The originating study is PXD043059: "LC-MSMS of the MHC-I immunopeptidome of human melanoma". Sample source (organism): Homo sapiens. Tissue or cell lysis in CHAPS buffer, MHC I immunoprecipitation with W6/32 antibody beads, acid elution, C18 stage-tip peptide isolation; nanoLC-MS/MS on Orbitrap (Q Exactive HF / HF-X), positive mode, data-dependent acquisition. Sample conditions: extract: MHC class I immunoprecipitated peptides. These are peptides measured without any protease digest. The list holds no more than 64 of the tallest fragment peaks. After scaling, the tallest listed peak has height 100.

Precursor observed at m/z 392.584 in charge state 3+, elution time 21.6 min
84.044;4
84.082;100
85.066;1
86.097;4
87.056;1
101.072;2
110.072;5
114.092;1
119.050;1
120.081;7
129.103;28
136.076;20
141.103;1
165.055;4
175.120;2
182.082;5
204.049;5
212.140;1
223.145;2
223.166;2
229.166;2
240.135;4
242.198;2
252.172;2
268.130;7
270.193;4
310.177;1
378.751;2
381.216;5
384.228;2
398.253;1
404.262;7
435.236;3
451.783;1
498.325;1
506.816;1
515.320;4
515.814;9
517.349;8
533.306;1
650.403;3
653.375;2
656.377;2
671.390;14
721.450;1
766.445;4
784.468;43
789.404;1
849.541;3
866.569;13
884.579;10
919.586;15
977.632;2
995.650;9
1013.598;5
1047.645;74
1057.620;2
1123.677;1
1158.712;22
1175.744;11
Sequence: KQLRALRKY
Confidence: 0.99
Intensity explained: 54% | Bond coverage: 5 of 8 | Order taken from the database: L3-R4, A5-R7
Matched peaks: 84.044 (immonium Q-NH3) | 84.082 (immonium K-NH3) | 86.097 (immonium L/I) | 101.072 (immonium Q) | 136.076 (immonium Y) | 182.082 (y_1) | 229.166 (a_2) | 240.135 (b_2-NH3) | 310.177 (y_2) | 398.253 (int. QLR) | 451.783 (y_7-NH3++) | 515.814 (y_8-NH3++) | 650.403 (y_5) | 849.541 (b_7-NH3) | 866.569 (b_7) | 919.586 (y_7) | 977.632 (b_8-NH3) | 1047.645 (y_8) | 1175.744 (prec)